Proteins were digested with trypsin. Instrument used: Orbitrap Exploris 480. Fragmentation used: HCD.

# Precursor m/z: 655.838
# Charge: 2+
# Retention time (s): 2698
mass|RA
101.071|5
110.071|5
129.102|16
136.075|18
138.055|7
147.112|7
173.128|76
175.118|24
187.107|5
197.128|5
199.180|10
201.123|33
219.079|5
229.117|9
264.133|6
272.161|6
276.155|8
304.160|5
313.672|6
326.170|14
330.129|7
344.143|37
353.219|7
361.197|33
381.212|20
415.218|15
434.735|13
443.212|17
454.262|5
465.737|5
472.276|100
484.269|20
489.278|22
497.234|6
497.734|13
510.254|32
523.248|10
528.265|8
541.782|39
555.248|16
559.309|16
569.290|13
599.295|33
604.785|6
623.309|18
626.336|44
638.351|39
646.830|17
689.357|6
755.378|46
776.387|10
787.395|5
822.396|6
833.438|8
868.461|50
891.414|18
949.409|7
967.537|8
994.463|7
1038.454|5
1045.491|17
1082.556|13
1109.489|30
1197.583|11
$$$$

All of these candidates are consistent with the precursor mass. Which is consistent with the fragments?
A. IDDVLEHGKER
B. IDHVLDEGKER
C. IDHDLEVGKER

IDDVLEHGKER (A). Matched b and y ions by option: 18 for A, 9 for B and 9 for C.

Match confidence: secure
Assigned peaks:
mz,ion
175.118,y1
304.160,y2
489.278,y4
626.336,y5
313.672,y5²⁺
755.378,y6
868.461,y7
434.735,y7²⁺
967.537,y8
484.269,y8²⁺
1082.556,y9
541.782,y9²⁺
1197.583,y10
599.295,y10²⁺
229.117,b2
344.143,b3
443.212,b4
822.396,b7
201.123,a2
415.218,a4
646.830,prec-H2O²⁺
330.129,int(DDV)
110.071,Imm-H